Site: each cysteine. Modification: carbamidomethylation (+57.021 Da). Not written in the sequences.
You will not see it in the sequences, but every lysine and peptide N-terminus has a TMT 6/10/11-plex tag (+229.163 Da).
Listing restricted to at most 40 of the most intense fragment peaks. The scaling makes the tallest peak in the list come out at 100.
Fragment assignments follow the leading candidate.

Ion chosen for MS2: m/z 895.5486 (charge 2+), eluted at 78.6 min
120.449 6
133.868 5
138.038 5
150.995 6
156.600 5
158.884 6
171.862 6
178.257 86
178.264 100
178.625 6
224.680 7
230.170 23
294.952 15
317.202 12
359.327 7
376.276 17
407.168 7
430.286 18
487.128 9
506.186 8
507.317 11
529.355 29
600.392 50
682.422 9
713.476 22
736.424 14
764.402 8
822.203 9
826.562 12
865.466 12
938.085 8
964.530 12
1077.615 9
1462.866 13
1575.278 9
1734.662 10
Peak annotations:
- y1+ +K, 376.276
- y2+ +M, 507.317
- y4+ +TQ, 736.424
- y5+ +E, 865.466
- y6+ +V, 964.530
- y7+ +L, 1077.615
- b1+ +S, 317.202
- b2+ +L, 430.286
- b3+ +V, 529.355
- b4+ +A, 600.392
- b5+ +L, 713.476
- b6+ +L, 826.562
- intact tag, 230.170
Candidates: {"SLVALLVETQMK": "firm, 99%"}
PTMs: only the fixed ones
Chemical formula: C75[13C]8H146N16[15N]2O22S
Calculated monoisotopic mass: 1789.0789 Da
Intensity explained: 41%
Bond coverage: 10 of 11
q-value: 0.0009
Order not fixed by the main ion series: T9-Q10

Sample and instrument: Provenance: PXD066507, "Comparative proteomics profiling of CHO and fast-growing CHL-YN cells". In terms of species, the sample is from Cricetulus griseus. enzyme=trypsin. Setup: Orbitrap Fusion Lumos, HCD.